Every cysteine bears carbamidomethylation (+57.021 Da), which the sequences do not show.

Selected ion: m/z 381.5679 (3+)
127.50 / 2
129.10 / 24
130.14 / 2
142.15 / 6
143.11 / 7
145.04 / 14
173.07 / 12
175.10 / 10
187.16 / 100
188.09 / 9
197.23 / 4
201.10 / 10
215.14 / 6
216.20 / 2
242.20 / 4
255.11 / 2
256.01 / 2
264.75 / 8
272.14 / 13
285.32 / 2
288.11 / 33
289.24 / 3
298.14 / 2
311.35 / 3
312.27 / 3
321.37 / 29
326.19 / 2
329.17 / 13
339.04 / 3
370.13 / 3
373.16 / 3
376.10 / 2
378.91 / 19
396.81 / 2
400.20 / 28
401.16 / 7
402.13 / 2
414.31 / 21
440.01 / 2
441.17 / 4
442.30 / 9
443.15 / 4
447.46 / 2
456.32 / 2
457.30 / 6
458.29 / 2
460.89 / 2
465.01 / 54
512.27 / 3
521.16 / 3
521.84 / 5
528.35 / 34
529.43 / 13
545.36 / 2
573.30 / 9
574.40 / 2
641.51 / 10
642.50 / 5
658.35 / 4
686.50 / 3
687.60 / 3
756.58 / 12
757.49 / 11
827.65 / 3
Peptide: TITADIKKPR, 0.99
Modified residues: none
Calculated mass: 1141.6819 Da
Explained intensity: 67%
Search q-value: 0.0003
Residues the ladder does not order: T1-I2
What each peak is:
- 187.16: a2
- 465.01: y8^2
- 528.35: y4
- 288.11: a3
- 321.37: y5^2
- 400.20: y3
- 414.31: y7^2
- 378.91: y6^2
- 529.43: y4 13C
- 272.14: y2
- 756.58: y6
- 641.51: y5
- 175.10: y1
- 201.10: y3^2
- 264.75: y4^2
- 401.16: y3 13C
- 215.14: b2
- 642.50: y5 13C
- 298.14: b3-H2O
- 255.11: y2-NH3

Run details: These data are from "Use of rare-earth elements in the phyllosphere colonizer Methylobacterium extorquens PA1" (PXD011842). Sample species: Methylorubrum extorquens PA1. The sample: strain: PA1; material: bacterial cells. The protease here was trypsin. MS instrument: Orbitrap Fusion | fragmentation: HCD. MS2 resolution: low (0.5 m/z tolerance).